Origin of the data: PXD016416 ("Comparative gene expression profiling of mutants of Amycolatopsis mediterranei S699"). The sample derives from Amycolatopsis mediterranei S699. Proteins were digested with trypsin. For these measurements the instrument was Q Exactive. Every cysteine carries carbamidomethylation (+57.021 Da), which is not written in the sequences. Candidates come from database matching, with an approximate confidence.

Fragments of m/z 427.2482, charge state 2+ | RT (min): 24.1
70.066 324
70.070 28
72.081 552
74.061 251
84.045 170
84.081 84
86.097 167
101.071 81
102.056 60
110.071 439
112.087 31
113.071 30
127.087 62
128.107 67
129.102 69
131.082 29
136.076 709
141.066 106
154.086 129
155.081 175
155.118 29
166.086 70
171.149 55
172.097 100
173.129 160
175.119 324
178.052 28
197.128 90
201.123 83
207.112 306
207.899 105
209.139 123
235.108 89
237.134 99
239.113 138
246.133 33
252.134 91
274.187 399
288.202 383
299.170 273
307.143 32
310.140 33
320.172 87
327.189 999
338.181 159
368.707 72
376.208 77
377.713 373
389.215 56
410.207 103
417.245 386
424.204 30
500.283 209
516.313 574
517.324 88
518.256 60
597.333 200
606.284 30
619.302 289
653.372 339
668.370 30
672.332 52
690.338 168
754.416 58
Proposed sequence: VTHVLER - 98%
Modifications: none; Elemental formula: C37H64N12O11; Monoisotopic mass: 852.4818 Da; Precursor error: +0.1 ppm; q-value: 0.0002; Stretches of unproven order: L5-E6
Fragment assignments:
70.066 324 ?
70.070 28 ?
72.081 552 imm. V
74.061 251 imm. T
84.045 170 imm. E-H2O
84.081 84 ?
86.097 167 imm. L/I
101.071 81 ?
102.056 60 imm. E
110.071 439 imm. H
112.087 31 imm. R-NH3
113.071 30 ?
127.087 62 ?
128.107 67 ?
129.102 69 ?
131.082 29 ?
136.076 709 ?
141.066 106 ?
154.086 129 ?
155.081 175 ?
155.118 29 ?
166.086 70 ?
171.149 55 ?
172.097 100 ?
173.129 160 a2
175.119 324 y1
178.052 28 ?
197.128 90 ?
201.123 83 b2
207.112 306 ?
207.899 105 ?
209.139 123 internal HV-CO
235.108 89 ?
237.134 99 internal HV
239.113 138 internal TH
246.133 33 ?
252.134 91 ?
274.187 399 ?
288.202 383 ?
299.170 273 ?
307.143 32 ?
310.140 33 ?
320.172 87 b3-H2O
327.189 999 y5²⁺
338.181 159 b3
368.707 72 y6-H2O²⁺
376.208 77 ?
377.713 373 y6²⁺
389.215 56 ?
410.207 103 ?
417.245 386 y3
424.204 30 ?
500.283 209 ?
516.313 574 y4
517.324 88 ?
518.256 60 ?
597.333 200 ?
606.284 30 ?
619.302 289 ?
653.372 339 y5
668.370 30 ?
672.332 52 ?
690.338 168 ?
754.416 58 y6
Probable co-eluting peptide: YATEDVR, 2+, precursor 427.21. Ions: b2 235.108, y2 274.187, y3 389.215, y4 518.256, y5 619.302, y6 690.338